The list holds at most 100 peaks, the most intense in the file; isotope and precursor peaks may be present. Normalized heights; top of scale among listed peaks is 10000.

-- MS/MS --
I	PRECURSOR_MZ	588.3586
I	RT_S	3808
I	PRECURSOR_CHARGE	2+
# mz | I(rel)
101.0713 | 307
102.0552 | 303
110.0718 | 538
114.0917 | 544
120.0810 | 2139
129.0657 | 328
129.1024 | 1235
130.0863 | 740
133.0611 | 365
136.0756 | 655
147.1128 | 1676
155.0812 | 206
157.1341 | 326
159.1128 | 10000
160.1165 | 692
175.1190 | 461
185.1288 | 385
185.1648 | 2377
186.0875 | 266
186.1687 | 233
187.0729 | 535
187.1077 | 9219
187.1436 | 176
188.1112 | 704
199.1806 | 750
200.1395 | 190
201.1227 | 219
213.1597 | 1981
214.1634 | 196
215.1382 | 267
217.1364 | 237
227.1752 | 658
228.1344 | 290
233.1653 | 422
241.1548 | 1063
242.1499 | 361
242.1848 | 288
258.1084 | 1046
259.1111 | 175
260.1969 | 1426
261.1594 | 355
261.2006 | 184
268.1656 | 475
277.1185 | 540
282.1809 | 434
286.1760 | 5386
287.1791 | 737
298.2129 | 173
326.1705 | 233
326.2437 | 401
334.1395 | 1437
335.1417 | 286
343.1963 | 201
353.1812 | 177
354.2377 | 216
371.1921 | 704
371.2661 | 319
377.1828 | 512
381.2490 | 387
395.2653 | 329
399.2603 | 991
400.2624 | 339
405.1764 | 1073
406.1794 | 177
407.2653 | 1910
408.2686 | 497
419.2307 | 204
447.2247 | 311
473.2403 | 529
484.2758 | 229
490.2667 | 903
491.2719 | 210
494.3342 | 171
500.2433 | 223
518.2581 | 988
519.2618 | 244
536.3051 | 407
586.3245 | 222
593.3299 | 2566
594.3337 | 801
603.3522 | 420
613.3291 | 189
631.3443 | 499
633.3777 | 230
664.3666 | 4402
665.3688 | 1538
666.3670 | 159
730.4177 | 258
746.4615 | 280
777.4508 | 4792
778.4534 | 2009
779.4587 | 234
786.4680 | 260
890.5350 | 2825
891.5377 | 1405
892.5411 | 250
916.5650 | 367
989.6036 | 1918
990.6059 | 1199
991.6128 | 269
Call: SVVLLAGEFLK 99%
PTMs: none
Calculated mass: 1174.6962 Da
Precursor mass error: +5.5 ppm
Explained intensity: 85%
Source protein: T-complex protein 1 subunit eta (CCT7, Q9VHL2)
Residues: 95-105
Taxon: Drosophila melanogaster
Cleavage: one end was not made by the enzyme
Identified fragments:
| m/z | ion |
|---|---|
| 101.07 | internal AG-CO |
| 102.06 | Imm-E |
| 120.08 | Imm-F |
| 129.07 | internal AG |
| 129.10 | y1-H2O |
| 130.09 | y1-NH3 |
| 147.11 | y1 |
| 157.13 | internal LA-CO |
| 159.11 | a2 |
| 160.12 | a2 iso1 |
| 185.13 | internal LA |
| 185.16 | internal VL-CO |
| 186.17 | internal VL-CO iso1 |
| 187.07 | internal GE |
| 187.11 | b2 |
| 188.11 | b2 iso1 |
| 199.18 | internal LL-CO |
| 213.16 | internal VL |
| 214.16 | internal VL iso1 |
| 227.18 | internal LL |
| 233.17 | internal FL-CO |
| 242.15 | internal LAG |
| 242.18 | y2-H2O |
| 258.11 | internal AGE |
| 259.11 | internal AGE iso1 |
| 260.20 | y2 |
| 261.16 | internal FL |
| 261.20 | y2 iso1 |
| 268.17 | b3-H2O |
| 277.12 | internal EF |
| 286.18 | b3 |
| 287.18 | b3 iso1 |
| 298.21 | internal LLA |
| 326.24 | internal VLL |
| 334.14 | internal GEF |
| 335.14 | internal GEF iso1 |
| 371.19 | internal LAGE |
| 371.27 | a4 |
| 381.25 | b4-H2O |
| 399.26 | b4 |
| 400.26 | b4 iso1 |
| 405.18 | internal AGEF |
| 406.18 | internal AGEF iso1 |
| 407.27 | y3 |
| 408.27 | y3 iso1 |
| 447.22 | internal GEFL |
| 494.33 | b5-H2O |
| 536.31 | y4 |
| 593.33 | y5 |
| 594.33 | y5 iso1 |
| 664.37 | y6 |
| 665.37 | y6 iso1 |
| 666.37 | y6 iso2 |
| 777.45 | y7 |
| 778.45 | y7 iso1 |
| 779.46 | y7 iso2 |
| 890.54 | y8 |
| 891.54 | y8 iso1 |
| 892.54 | y8 iso2 |
| 989.60 | y9 |
| 990.61 | y9 iso1 |
| 991.61 | y9 iso2 |

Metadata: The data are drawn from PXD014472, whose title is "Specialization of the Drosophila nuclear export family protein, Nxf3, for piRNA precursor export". The biological source of the sample is Drosophila melanogaster. Sample details: strain: w1118; material: ovary; genotype: wild type (control); time: 3-5 days old; treatment: Nxf3 immunoprecipitation; extract: anti-Nxf3 immunoprecipitate, on-bead trypsin digest. The proteins were cleaved with trypsin. The mass spectrometer used was Q Exactive HF, with HCD as the fragmentation method.